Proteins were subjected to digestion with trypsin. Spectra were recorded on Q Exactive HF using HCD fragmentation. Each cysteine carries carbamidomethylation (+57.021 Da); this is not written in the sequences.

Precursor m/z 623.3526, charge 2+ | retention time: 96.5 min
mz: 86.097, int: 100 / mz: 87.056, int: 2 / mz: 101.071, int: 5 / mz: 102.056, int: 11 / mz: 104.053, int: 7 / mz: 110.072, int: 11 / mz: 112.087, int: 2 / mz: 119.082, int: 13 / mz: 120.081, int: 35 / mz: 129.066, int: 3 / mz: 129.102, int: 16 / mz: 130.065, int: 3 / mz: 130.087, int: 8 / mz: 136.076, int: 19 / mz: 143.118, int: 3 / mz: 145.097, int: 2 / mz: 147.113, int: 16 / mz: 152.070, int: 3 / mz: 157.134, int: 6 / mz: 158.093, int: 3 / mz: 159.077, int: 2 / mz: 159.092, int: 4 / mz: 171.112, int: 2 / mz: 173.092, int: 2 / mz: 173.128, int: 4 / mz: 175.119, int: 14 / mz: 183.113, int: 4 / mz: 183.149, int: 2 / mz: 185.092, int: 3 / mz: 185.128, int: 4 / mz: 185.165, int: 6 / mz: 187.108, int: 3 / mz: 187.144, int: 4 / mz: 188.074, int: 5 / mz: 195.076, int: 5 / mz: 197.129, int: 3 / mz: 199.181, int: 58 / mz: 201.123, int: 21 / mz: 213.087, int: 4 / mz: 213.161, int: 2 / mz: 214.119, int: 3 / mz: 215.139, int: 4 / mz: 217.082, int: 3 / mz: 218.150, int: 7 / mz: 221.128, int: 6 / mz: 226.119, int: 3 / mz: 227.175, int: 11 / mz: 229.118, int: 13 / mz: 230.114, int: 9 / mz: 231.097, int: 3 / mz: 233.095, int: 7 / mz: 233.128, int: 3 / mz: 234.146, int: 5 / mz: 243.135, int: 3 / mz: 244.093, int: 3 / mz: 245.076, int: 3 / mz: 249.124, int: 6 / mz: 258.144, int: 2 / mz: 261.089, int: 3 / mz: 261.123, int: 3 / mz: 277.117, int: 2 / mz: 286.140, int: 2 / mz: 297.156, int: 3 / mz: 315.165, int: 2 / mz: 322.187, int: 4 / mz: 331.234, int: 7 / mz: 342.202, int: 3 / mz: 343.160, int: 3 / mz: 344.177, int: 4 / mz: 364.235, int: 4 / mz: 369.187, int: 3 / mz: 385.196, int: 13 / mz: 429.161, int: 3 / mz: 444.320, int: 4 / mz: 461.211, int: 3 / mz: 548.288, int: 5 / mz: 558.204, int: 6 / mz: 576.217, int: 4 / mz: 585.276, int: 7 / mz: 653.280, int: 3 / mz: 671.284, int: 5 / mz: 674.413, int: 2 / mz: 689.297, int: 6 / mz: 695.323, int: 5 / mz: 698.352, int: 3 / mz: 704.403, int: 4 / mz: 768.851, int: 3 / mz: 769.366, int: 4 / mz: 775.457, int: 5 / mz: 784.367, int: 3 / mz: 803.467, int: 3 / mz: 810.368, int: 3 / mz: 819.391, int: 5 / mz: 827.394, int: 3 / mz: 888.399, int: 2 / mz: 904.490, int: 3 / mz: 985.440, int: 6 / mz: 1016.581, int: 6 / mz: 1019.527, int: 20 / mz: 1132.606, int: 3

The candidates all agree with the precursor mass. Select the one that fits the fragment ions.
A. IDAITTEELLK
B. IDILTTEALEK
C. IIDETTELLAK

Final answer: C, IIDETTELLAK. A count of matched b and y ions gives 3 for A, 5 for B and 11 for C.

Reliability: 99%
Fragment assignments: Imm-L/I = 86.10, a_2 = 199.18, y_2-NH3 = 201.12, y_9 = 1019.53, y_1-H2O = 129.10, y_1 = 147.11, b_2 = 227.18, Imm-E = 102.06, y_1-NH3 = 130.09, y_3 = 331.23, y_2 = 218.15, y_7 = 775.46, y_4 = 444.32, y_10 = 1132.61, y_8 = 904.49, b_7-H2O = 784.37, b_3 = 342.20, y_6 = 674.41